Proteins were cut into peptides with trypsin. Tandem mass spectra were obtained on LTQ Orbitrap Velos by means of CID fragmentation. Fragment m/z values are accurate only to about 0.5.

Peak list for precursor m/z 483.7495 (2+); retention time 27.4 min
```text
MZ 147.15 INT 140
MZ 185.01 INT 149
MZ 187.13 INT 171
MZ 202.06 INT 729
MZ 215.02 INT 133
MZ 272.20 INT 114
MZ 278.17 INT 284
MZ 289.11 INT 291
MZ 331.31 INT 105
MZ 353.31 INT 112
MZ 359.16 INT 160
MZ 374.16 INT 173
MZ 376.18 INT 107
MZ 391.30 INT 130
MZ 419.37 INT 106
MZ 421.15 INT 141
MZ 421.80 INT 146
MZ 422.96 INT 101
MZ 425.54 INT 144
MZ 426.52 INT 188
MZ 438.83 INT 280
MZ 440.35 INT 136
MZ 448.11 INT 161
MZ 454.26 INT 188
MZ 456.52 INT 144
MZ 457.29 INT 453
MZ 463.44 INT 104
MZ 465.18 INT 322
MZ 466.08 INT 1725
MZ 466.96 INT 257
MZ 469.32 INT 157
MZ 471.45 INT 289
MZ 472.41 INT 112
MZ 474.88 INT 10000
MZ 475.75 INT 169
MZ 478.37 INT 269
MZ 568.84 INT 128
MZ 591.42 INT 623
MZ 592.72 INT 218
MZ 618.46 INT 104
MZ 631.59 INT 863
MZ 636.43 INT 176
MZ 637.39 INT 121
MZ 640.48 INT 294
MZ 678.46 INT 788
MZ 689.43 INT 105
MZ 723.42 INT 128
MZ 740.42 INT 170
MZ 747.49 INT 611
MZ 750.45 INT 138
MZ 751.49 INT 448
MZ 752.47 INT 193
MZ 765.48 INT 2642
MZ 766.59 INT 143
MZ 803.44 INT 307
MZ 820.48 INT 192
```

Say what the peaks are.
278.17 is y2 +MK | 478.37 is y4 +SL | 591.42 is y5 +L | 678.46 is y6 +S | 765.48 is y7 +S | 202.06 is b2 +SN | 289.11 is b3 +S | 747.49 is y7-H2O | 803.44 is b8-NH3 | 474.88 is precursor-H2O++ | 766.59 is y7 isotope

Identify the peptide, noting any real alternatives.
SNSSLSLMK
ID confidence: firm, 99%
Alternatives: none in contention

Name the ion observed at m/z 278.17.
Ion y2 is the peak at m/z 278.17: the last 2 residues (MK), charge 1+.

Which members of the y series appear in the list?
y2, y4, y5, y6 and y7.

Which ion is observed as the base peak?
m/z 474.88 = precursor-H2O++; the whole peptide after loss of water.